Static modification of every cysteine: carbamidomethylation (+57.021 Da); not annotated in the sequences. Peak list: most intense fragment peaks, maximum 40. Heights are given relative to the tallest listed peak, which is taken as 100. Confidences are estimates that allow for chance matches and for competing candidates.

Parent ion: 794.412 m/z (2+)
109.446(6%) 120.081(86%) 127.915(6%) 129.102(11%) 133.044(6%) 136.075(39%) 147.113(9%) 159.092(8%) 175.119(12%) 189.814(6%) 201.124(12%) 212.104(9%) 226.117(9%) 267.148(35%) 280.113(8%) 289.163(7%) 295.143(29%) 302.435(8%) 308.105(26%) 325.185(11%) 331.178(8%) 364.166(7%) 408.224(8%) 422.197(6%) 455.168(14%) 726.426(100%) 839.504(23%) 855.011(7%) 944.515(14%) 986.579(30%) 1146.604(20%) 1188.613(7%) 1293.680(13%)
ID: FFFCFLPNIINR
Certainty: very strong, 99%
Explained intensity: 69% | Cleavages seen: 7 of 11 | Source protein: Lysophospholipase D GDPD3 (GDPD3, Q7L5L3) | Protein positions: 225-236 | Taxon: Homo sapiens | Precursor neutral mass: 1586.809 Da
Matched peaks: {"Imm-F": 120.081, "Imm-C(cam)": 133.044, "y1": 175.119, "int(PN)": 212.104, "a2": 267.148, "int(FC-CO)": 280.113, "y2": 289.163, "b2": 295.143, "int(FC)": 308.105, "int(LPN)": 325.185, "y6": 726.426, "y7": 839.504, "y8": 986.579, "y9": 1146.604, "y10": 1293.680}

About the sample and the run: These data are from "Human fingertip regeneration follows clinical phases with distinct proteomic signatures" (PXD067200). The sample under study is from Homo sapiens. Experimental condition: material: wound fluid; clinical group: fingertip amputation wound; treatment: silicone finger cap. Proteins were proteolysed with trypsin. Spectra were acquired on Q Exactive HF.